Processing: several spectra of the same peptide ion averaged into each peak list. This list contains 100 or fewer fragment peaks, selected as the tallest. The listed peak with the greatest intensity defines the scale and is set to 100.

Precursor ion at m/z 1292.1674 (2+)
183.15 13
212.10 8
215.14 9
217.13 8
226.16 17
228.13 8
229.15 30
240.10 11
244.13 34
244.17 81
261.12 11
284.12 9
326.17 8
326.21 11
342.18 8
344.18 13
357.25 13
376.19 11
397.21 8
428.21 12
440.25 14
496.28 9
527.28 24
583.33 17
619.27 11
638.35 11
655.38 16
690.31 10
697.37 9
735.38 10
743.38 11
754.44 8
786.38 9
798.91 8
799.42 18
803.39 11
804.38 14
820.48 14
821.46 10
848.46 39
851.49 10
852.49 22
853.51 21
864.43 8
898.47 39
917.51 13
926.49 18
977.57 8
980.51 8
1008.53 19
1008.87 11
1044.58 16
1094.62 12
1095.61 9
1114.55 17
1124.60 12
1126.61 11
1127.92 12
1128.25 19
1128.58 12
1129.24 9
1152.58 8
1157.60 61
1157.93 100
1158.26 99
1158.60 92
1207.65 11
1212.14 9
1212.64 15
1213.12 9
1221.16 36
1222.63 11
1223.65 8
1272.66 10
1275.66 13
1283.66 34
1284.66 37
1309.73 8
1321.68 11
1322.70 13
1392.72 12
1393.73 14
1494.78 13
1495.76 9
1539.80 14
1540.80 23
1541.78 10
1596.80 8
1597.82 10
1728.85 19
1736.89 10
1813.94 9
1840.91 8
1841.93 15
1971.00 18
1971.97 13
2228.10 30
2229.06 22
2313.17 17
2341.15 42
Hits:
  RTISYNLPVYNAFGMIEQEIPK	99%
PTMs: none
Matched intensity: 21%
Bond coverage: 12 of 21
From protein: Curved DNA-binding protein (cbpA, P36659)
Residues the ladder does not order: R1-N6, P8-V9, E17-E19, P21-K22
Matched peaks: y2-18 at 226.16, y2 at 244.17, y3 at 357.25, b6 at 735.38, y6 at 743.38, b14^2 at 798.91, b7 at 848.46, b15^2 at 864.43, b9 at 1044.58, b10 at 1207.65, parent-17^2 at 1283.66, b11 at 1321.68, b11 isotope at 1322.70, b12 at 1392.72, b12 isotope at 1393.73, b13 at 1539.80, b13 isotope at 1540.80, b13 2nd isotope at 1541.78, b14 at 1596.80, b14 isotope at 1597.82, b16 at 1840.91, b16 isotope at 1841.93

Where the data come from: The sample was obtained from Escherichia coli. Fragmentation mode: HCD.